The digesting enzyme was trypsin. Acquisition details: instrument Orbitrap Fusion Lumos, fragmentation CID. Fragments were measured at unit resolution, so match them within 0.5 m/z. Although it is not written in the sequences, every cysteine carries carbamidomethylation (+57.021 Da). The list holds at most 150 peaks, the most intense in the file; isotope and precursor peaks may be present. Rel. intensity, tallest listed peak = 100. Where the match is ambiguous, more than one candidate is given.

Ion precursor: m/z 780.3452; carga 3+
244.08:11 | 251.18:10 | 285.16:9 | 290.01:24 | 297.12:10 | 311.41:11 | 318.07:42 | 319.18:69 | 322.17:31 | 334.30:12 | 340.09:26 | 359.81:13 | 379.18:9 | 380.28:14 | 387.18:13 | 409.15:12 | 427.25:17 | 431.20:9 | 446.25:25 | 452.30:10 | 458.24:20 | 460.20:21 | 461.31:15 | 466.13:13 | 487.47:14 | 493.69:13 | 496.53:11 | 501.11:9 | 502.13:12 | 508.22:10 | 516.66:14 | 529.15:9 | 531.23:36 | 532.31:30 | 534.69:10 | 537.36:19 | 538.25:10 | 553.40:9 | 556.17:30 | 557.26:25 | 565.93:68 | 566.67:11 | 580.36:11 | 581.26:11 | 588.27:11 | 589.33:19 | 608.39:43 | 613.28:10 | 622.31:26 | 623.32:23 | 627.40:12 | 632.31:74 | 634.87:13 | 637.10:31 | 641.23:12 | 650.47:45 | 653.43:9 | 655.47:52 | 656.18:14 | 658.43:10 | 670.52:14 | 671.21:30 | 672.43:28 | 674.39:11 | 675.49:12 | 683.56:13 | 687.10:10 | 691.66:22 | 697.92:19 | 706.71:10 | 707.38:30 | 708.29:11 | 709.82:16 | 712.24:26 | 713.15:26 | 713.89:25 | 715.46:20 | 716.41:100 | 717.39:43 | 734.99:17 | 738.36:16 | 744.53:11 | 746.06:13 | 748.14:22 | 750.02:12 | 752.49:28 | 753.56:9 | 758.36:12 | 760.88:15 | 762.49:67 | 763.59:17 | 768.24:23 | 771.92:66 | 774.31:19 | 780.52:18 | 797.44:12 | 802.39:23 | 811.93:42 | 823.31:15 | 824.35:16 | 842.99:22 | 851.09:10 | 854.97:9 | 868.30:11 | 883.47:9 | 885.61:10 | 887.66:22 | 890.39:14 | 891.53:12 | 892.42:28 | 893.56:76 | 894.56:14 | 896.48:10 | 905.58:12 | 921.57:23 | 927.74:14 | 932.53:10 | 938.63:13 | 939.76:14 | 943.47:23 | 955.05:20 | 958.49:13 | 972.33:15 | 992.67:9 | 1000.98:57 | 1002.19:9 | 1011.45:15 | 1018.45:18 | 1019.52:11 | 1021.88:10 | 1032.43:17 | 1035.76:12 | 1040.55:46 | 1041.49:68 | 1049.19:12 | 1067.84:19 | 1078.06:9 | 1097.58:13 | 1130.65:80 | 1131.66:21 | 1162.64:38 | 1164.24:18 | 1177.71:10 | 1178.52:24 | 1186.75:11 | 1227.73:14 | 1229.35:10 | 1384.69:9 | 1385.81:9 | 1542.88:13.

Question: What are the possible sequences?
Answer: SDHSEVGSSYIHFNFTPDGDK
P(correct): 99%

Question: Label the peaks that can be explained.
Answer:
893.56 → y8
632.31 → y6
319.18 → y3
771.92 → b14-H2O^2
655.47 → b6
1040.55 → y9
650.47 → b12^2
1162.64 → b11
531.23 → y5
322.17 → b3-H2O
556.17 → b5
892.42 → y16^2
340.09 → b3
712.24 → b7
842.99 → y15^2
589.33 → y10^2
427.25 → b4
894.56 → y8 isotope
409.15 → b4-H2O
1177.71 → y10

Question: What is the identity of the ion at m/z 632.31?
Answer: The ion observed at m/z 632.31 is y6. It represents the last 6 residues (TPDGDK), charge 1+.